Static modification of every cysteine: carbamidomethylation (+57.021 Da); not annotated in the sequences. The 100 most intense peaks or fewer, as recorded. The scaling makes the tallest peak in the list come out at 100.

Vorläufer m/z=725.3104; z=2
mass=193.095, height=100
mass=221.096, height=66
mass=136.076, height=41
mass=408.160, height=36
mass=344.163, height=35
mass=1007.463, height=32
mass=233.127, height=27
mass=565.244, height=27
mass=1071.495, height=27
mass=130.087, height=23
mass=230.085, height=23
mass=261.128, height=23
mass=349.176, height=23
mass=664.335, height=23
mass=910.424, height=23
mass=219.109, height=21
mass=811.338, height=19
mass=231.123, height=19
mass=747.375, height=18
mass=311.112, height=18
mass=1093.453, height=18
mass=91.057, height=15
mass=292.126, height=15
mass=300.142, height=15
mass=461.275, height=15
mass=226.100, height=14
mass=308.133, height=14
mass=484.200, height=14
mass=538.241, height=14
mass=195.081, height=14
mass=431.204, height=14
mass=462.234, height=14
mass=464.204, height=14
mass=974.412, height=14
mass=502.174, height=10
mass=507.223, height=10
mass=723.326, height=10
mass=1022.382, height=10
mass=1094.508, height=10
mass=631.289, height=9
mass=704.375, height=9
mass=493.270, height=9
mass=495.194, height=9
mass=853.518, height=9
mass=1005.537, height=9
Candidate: GYASPYM[+15.9949]VTDSDK
ID confidence: 99%
Calculated monoisotopic mass: 1448.6130 Da
Error: -4.6 ppm
Explained intensity: 45%
Cleavages seen: 7 of 12
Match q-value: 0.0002
Identified fragments: 130.087 y(1)-NH3, 136.076 Imm-Y, 193.095 a(2), 221.096 b(2), 292.126 b(3), 349.176 y(3), 408.160 PYM[+15.9949] internal, 464.204 y(4), 507.223 PYM[+15.9949]V internal, 565.244 y(5), 811.338 y(7), 974.412 y(8), 1007.463 y(9)-CH4SO

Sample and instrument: Taxonomy: Bacillus subtilis. Recorded for this sample: extract: phosphopeptide enrichment. Proteins were digested with trypsin. Acquisition was done on TripleTOF 5600.